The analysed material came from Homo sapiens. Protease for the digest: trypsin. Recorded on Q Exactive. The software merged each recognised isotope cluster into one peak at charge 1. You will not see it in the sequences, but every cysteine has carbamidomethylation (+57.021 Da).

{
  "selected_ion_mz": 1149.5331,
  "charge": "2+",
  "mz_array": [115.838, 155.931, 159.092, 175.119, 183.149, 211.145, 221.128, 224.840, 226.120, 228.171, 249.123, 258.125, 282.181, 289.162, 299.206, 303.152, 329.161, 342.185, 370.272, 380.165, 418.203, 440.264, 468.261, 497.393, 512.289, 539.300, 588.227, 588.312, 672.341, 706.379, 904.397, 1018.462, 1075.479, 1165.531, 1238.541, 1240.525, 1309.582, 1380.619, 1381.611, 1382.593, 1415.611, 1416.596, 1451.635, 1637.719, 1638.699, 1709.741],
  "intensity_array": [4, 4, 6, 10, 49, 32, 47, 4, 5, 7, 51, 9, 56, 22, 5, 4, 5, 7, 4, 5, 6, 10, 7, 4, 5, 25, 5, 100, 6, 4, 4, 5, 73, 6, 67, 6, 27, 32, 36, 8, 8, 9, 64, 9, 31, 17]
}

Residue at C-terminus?
It is arginine (R).

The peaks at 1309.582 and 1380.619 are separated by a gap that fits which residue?
gap=71.037; residue=alanine (A); residue mass=71.037

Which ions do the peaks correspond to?
y1 = 175.12, y2 = 289.16, y3 = 418.20, y5 = 588.31, y9 = 1018.46, y10 = 1075.48, y11 = 1238.54, y12 = 1309.58, y13 = 1380.62, y14 = 1451.64, y15 = 1637.72, b2 = 249.12, b3 = 380.17, a2 = 221.13, int(PI-CO) = 183.15, int(PI) = 211.15, int(AW) = 258.13, int(PIA) = 282.18, int(AWA) = 329.16, int(MPI) = 342.19, int(PIAW) = 468.26, int(PIAWA) = 539.30, immonium W = 159.09, y13+i = 1381.61

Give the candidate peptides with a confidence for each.
TFMPIAWAAAYGNNSDGIENR (prob. 99%)

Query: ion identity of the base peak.
Assignment for m/z 588.312: y5, i.e. the last 5 residues (GIENR), charge 1+.